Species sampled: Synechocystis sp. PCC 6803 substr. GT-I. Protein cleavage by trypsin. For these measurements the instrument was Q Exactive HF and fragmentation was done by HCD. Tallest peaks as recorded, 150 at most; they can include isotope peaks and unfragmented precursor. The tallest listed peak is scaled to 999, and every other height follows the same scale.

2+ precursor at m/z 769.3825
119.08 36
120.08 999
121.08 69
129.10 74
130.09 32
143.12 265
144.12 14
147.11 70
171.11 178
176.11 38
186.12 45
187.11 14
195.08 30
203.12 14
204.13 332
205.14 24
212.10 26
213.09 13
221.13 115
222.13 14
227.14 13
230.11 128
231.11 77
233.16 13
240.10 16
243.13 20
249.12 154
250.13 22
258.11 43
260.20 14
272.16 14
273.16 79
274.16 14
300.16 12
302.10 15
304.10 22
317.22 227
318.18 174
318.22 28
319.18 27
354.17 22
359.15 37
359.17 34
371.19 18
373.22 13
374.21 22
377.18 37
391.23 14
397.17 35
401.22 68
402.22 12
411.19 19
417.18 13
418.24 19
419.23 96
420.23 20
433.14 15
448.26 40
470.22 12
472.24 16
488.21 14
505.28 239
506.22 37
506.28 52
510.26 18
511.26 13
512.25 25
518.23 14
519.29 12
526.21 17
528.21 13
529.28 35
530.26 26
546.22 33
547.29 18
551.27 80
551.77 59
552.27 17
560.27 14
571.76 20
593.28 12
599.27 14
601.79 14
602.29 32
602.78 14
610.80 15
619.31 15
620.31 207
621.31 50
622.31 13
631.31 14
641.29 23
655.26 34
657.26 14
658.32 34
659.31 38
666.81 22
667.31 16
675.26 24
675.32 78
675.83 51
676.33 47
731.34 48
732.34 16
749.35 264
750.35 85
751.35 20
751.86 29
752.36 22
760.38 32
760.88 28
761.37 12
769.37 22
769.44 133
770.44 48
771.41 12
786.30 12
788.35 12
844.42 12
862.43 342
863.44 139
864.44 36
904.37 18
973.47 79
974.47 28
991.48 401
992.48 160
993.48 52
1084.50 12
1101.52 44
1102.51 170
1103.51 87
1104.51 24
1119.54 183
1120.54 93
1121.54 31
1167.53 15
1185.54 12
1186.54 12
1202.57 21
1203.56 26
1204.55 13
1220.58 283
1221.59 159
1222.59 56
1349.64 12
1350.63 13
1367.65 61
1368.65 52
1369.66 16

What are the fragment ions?
ion	m/z
Imm-F	120.08
y(9)	991.48
y(8)	862.43
y(2)	204.13
y(11)	1220.58
a(2)	143.12
y(7)	749.35
y(5)	505.28
y(3)	317.22
y(6)	620.31
y(10)	1119.54
b(2)	171.11
b(3)	318.18
y(10)-NH3	1102.51
y(9) iso1	992.48
y(11) iso1	1221.59
internal-FT	249.12
y(8) iso1	863.44
internal-TQ	230.11
internal-FT-CO	221.13
b(4)	419.23
y(10) iso1	1120.54
y(10)-NH3 iso1	1103.51
y(7) iso1	750.35
y(10)-H2O++	551.27
y(9)-H2O	973.47
y(12)-H2O++	675.32
internal-FT-H2O	231.11
y(1)-H2O	129.10
y(1)	147.11
Imm-F iso1	121.08
b(4)-H2O	401.22
y(12)	1367.65
y(10)-H2O++ iso1	551.77
y(11) iso2	1222.59
y(5) iso1	506.28
y(9) iso2	993.48
y(12) iso1	1368.65
y(12)-H2O++ iso1	675.83
y(6) iso1	621.31
y(7)-H2O	731.34
y(12)-H2O++ iso2	676.33
y(2)-H2O	186.12
y(10)-H2O	1101.52
internal-QE	258.11
y(4)	448.26
b(6)-NH3	659.31
internal-TQE	359.15
internal-FTQ	377.18
internal-FTQE	506.22
y(8) iso2	864.44
b(5)-H2O	529.28
b(6)-H2O	658.32
internal-GMLG	359.17
prec-H2O++	760.38
y(1)-NH3	130.09
y(10) iso2	1121.54
prec-H2O++ iso1	760.88
y(9)-H2O iso1	974.47
y(3) iso1	318.22
b(3) iso1	319.18
b(5)-NH3	530.26
internal-TQ-H2O	212.10
y(2) iso1	205.14
y(10)-NH3 iso2	1104.51
internal-FT iso1	250.13
internal-DGM	304.10
y(11)-H2O	1202.57
internal-EL	243.13
b(4) iso1	420.23
y(7) iso2	751.35
b(5)	547.29
internal-QEL	371.19
y(10)-H2O++ iso2	552.27
internal-TQEL	472.24
internal-QE-H2O	240.10
y(7)-H2O iso1	732.34
y(12) iso2	1369.66
internal-EDGM	433.14
y(11)++	610.80
internal-EDG	302.10
y(2)-NH3	187.11
a(4)	391.23
a(2) iso1	144.12
internal-FT-CO iso1	222.13
y(11)-H2O++	601.79
y(10)++	560.27
internal-DGML	417.18
y(12)-NH3	1350.63
b(4)-H2O iso1	402.22
b(7)-H2O	771.41
a(5)	519.29
y(8)-H2O	844.42
y(12)-H2O	1349.64

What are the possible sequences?
GLFTQELEDGMLGK (almost certain)

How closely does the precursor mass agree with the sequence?
m/z calculated: 769.3820. Resulting error: +0.7 ppm.